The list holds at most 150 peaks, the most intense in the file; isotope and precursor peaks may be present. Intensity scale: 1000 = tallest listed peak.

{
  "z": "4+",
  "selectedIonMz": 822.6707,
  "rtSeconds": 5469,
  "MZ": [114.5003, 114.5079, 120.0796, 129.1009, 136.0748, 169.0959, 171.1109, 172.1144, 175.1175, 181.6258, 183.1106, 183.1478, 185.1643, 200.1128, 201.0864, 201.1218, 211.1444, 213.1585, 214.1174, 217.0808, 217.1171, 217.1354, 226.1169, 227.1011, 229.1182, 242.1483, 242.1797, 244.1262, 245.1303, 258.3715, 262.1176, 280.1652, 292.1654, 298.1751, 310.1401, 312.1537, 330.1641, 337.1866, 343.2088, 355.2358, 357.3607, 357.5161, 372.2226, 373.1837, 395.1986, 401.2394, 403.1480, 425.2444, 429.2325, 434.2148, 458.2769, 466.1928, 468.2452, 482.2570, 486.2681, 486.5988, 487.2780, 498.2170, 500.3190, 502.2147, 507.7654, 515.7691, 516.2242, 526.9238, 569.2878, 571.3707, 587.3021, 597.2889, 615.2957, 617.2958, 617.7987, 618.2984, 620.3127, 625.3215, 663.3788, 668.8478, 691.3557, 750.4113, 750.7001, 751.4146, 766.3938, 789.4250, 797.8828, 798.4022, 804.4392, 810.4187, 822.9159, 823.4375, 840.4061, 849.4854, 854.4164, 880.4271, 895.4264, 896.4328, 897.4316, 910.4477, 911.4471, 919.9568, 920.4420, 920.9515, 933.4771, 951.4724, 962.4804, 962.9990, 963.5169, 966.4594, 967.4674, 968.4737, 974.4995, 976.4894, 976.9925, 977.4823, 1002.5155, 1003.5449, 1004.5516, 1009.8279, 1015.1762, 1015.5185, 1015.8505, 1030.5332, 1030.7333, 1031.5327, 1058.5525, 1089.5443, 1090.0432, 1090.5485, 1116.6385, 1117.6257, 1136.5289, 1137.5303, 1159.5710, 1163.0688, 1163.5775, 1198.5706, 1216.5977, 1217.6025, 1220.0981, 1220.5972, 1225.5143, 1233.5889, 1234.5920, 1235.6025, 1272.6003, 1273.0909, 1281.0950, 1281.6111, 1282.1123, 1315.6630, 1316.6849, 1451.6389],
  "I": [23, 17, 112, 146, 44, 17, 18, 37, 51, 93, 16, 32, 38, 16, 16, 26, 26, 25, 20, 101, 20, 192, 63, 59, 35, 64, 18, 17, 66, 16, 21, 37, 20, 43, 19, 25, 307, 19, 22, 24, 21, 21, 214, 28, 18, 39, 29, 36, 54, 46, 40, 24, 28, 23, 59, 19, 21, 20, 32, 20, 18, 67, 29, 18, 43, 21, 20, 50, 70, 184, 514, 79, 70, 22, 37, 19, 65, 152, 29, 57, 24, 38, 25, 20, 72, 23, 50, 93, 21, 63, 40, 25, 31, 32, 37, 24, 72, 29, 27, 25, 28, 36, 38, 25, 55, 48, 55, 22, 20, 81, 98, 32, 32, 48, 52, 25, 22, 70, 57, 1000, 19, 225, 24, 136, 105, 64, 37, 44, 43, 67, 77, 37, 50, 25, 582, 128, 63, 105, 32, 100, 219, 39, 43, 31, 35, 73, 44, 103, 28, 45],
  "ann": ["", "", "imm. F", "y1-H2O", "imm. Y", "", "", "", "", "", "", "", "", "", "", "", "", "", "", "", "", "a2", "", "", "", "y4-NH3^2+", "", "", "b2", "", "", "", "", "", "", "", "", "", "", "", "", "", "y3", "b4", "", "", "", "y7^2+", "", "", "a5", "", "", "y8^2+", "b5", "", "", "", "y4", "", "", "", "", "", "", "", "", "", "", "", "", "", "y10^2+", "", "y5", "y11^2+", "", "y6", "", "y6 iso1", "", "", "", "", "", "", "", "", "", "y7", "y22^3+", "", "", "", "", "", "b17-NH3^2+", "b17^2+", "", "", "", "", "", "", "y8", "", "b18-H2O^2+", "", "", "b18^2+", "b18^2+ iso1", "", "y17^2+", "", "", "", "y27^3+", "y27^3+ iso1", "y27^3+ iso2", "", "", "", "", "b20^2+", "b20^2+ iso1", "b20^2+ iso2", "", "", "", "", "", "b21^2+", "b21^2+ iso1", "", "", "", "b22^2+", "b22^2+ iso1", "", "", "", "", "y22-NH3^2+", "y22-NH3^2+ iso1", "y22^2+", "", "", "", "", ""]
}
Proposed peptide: MLAGLLKPDDTEGPDREIPEFNVSYKPQK
ID confidence: very strong, 99%
Mods: none; Elemental formula: C146H231N37O47S; Error: -0.2 ppm; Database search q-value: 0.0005; Protein: ABC transporter E family member 2 (ABCE2, Q8LPJ4); Protein positions: 393-421; Species: Arabidopsis thaliana; Precursor neutral mass: 3286.654 Da; Residues the ladder does not order: M1-L2, A3-G4, L6-K7, P8-E12, G13-E17, P27-K29

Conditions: Derived from Arabidopsis thaliana. The sample: genotype: DCS3 overexpression (HA tag); treatment: immunoprecipitation bait DCS3 (HA tag). Digestion protease: trypsin. Instrument: Orbitrap Fusion; fragmentation: HCD.